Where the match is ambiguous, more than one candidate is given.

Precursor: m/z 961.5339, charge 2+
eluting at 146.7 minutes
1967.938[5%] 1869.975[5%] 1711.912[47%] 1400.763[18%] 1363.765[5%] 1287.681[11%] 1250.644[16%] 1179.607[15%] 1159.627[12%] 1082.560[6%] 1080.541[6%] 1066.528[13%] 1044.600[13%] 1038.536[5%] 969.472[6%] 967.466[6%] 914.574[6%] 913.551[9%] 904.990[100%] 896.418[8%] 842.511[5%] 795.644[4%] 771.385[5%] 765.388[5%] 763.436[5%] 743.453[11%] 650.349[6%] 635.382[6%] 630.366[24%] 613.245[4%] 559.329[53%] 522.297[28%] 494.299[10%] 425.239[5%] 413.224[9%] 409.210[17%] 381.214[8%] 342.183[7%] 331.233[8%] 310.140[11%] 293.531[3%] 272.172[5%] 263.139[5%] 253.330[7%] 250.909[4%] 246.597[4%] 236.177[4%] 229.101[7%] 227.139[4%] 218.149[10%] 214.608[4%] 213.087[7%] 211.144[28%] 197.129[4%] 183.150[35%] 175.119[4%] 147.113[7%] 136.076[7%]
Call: IPPDVLQDMAVIAPMLAK
Assignment confidence: high
Modified residues: none; Backbone bonds with an ion: 14 of 17; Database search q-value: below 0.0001; Protein match: Protein-tyrosine sulfotransferase 1 (Tpst1, O70281); Organism: Mus musculus; Order not fixed by the main ion series: P3-V5, P14-M15
Assigned peaks: 147.113 y1; 218.149 y2; 331.233 y3; 559.329 y5; 630.366 y6; 743.453 y7; 842.511 y8; 913.551 y9; 1044.600 y10; 1159.627 y11; 1287.681 y12; 1400.763 y13; 1711.912 y16; 904.990 y17++; 211.144 b2; 522.297 b5; 635.382 b6; 763.436 b7; 1080.541 b10; 1179.607 b11; 183.150 a2; 494.299 a5; 213.087 internal PD; 229.101 internal PM; 310.140 internal PPD; 342.183 internal PML; 409.210 internal PPDV; 413.224 internal IAPM; 425.239 internal PDVL; 650.349 internal PPDVLQ

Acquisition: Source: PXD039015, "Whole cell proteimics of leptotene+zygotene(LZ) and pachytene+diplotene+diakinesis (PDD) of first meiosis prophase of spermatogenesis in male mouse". Species sampled: Mus musculus. For digestion, trypsin was used. Fragment spectra were generated by HCD and measured on Q Exactive Plus.